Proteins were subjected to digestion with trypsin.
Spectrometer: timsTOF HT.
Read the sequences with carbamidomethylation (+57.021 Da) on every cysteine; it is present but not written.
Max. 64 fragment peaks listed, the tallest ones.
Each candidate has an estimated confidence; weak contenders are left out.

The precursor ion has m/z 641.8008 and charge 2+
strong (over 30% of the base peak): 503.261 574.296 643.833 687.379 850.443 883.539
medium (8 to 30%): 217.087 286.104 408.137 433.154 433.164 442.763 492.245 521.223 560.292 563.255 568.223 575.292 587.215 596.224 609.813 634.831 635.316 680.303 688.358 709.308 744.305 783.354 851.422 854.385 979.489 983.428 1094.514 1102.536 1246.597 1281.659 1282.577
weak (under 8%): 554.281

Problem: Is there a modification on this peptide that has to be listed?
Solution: No reportable modification.

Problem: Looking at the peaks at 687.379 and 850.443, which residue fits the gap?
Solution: The interval measures 163.064 and matches tyrosine (Y), residue mass 163.063.

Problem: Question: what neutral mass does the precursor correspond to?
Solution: Result 1281.587 Da; calc: (m/z − 1.00728) × 2.

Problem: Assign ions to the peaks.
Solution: 286.104 [b3-H2O]; 433.154 [b4]; 503.261 [y4]; 521.223 [int DEYL]; 568.223 [a5]; 574.296 [y5]; 596.224 [b5]; 687.379 [y6]; 709.308 [b6]; 850.443 [y7]; 979.489 [y8]; 1094.514 [y9]

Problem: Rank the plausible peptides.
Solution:
1. TSDEYLAEQAR, 0.99

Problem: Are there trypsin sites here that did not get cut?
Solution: No.

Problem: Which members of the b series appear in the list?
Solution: b4, b5 and b6.

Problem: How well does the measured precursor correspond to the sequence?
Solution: The calculated value is m/z 641.7991, and the resulting error is +2.6 ppm.

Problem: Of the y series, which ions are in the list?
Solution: y4, y5, y6, y7, y8 and y9.